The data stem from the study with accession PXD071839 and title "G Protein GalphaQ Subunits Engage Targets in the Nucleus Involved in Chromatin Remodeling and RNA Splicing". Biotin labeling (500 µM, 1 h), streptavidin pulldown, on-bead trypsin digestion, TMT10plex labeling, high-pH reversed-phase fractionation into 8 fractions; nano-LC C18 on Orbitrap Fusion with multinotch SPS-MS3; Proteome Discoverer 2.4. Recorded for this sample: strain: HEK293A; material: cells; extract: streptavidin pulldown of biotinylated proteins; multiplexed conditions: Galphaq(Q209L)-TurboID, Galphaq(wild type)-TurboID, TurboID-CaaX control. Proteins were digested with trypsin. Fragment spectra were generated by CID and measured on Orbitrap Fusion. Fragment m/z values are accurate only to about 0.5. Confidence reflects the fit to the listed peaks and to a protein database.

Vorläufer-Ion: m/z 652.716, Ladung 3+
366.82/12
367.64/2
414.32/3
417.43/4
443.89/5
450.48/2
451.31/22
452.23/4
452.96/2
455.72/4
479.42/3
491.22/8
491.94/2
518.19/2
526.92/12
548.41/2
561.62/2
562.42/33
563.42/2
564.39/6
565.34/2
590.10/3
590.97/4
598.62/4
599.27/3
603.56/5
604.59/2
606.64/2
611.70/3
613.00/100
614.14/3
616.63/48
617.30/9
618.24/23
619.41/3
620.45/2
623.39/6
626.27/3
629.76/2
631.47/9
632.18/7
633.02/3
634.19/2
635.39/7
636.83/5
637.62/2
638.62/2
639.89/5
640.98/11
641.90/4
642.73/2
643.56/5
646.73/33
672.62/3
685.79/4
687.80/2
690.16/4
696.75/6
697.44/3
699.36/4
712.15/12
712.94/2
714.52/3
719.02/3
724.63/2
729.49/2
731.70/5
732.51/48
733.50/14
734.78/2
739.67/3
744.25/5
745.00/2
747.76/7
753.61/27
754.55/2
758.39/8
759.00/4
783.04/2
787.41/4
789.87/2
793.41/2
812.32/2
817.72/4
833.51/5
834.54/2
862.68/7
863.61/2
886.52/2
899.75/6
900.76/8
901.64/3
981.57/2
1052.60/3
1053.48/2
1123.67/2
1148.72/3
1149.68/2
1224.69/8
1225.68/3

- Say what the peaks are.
  451.31: y1, 564.39: y2, 635.39: y3, 732.51: y4, 366.82: y4^2, 833.51: y5, 626.27: b3, 697.44: b4, 981.57: b7, 1052.60: b8, 526.92: b8^2, 562.42: b9^2, 1224.69: b10, 613.00: b10^2, 753.61: b13^2, 714.52: y4-18, 793.41: b5-18, 646.73: p-18^3, 452.23: y1 M+1, 565.34: y2 M+1, 733.50: y4 M+1, 834.54: y5 M+1, 1053.48: b8 M+1, 1225.68: b10 M+1

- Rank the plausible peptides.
  [TMTpro]-SSFANVAAATPAIK[TMTpro] (prob. 99%)